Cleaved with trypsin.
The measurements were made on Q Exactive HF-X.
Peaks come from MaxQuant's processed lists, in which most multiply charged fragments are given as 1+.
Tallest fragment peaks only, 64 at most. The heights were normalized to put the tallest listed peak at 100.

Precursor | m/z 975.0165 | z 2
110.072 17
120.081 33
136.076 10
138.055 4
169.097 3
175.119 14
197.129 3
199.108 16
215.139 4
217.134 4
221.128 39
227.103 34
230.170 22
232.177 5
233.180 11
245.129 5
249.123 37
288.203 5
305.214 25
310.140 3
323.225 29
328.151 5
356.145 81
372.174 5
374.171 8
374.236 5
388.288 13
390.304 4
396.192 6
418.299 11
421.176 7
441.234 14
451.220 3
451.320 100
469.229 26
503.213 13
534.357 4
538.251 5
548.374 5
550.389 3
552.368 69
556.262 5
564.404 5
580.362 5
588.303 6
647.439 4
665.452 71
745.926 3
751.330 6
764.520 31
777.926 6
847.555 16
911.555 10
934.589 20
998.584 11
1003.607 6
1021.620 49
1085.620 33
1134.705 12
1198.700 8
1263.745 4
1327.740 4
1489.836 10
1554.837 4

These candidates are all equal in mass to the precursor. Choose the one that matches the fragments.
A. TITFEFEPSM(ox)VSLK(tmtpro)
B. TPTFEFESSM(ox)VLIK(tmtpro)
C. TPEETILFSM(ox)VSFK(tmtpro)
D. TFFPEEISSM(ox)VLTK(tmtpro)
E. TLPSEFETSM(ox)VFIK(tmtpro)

D, which is TFFPEEISSM(ox)VLTK(tmtpro). How many b and y ions match? 3 for A, 3 for B, 3 for C, 12 for D and 3 for E.

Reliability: 99%
Peak assignments:
120.081 → imm F
197.129 → int LT-H2O
199.108 → int PE-CO
215.139 → int LT
217.134 → int FP-CO
221.128 → a2
227.103 → int PE
245.129 → int FP
249.123 → b2
305.214 → tag ion
356.145 → int PEE
372.174 → int EEI
374.171 → int FPE
396.192 → b3
421.176 → int SSM(ox)V
451.320 → y1
469.229 → int PEEI
503.213 → int FPEE
534.357 → y2-H2O
552.368 → y2
556.262 → int PEEIS
647.439 → y3-H2O
665.452 → y3
751.330 → b6
764.520 → y4
847.555 → y5-CH4SO
911.555 → y5
934.589 → y6-CH4SO
998.584 → y6
1021.620 → y7-CH4SO
1085.620 → y7
1134.705 → y8-CH4SO
1198.700 → y8
1263.745 → y9-CH4SO
1327.740 → y9
1489.836 → y11-CH4SO